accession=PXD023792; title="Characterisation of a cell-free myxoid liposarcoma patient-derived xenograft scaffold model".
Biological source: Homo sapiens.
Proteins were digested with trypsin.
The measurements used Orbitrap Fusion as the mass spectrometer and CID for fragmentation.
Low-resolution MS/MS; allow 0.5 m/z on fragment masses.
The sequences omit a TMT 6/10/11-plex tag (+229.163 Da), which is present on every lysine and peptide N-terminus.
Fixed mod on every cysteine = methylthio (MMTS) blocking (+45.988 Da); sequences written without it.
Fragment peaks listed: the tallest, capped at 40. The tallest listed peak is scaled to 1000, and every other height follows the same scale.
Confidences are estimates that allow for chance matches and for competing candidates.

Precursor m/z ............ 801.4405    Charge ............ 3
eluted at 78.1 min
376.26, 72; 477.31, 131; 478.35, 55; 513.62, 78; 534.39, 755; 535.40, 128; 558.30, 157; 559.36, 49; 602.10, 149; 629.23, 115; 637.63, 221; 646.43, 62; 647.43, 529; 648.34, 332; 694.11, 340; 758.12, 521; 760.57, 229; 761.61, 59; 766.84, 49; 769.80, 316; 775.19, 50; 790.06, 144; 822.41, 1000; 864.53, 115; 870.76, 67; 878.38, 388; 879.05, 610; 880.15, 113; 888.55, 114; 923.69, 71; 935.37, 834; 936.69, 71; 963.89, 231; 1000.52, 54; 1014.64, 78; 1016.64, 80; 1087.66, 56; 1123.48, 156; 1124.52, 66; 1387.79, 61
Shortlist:
  GRDQGPNVCALQQILGTK (99%)
Modifications: only the fixed ones | Calculated monoisotopic mass: 2401.2976 Da | Precursor mass error: +0.9 ppm | Intensity explained: 58% | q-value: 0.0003 | Taxon: Homo sapiens
Peak assignments:
mz,ion
376.26,y1
477.31,y2
478.35,y2 iso1
534.39,y3
535.40,y3 iso1
558.30,b3
559.36,b3 iso1
602.10,b9++
637.63,b10++
647.43,y4
694.11,b11++
758.12,b12++
760.57,y5
761.61,y5 iso1
878.38,b14++
888.55,y6
935.37,b15++
963.89,b16++
1016.64,y7